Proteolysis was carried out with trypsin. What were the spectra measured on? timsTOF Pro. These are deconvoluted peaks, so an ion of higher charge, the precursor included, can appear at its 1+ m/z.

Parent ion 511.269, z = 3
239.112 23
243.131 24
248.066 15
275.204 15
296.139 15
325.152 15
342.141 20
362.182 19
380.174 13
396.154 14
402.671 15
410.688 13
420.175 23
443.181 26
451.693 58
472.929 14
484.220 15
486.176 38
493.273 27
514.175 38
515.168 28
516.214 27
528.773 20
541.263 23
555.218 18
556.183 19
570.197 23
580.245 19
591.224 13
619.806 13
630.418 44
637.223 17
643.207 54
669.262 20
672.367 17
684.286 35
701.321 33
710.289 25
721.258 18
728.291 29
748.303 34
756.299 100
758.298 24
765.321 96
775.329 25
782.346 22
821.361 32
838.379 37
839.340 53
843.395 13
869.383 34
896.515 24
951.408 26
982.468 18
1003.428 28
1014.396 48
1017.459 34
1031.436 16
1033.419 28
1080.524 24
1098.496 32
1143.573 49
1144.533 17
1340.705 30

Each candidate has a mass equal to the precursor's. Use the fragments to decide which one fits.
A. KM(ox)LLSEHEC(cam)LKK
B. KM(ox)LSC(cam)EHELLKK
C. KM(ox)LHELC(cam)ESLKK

Choice B, KM(ox)LSC(cam)EHELLKK. Per candidate, the matched b and y ions number 3 for A, 9 for B and 3 for C.

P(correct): 99%
Labelled peaks:
m/z 765.321: b6+
m/z 451.693: b7++
m/z 1143.573: y9+
m/z 1014.396: b8-NH3+
m/z 630.418: y5+
m/z 838.379: b7-CH4SO+
m/z 748.303: b6-NH3+
m/z 701.321: b6-CH4SO+
m/z 1003.428: a8+
m/z 516.214: b8++
m/z 493.273: int(HELL)
m/z 443.181: b7-NH3++
m/z 896.515: y7+
m/z 528.773: y8++
m/z 1031.436: b8+
m/z 275.204: y2+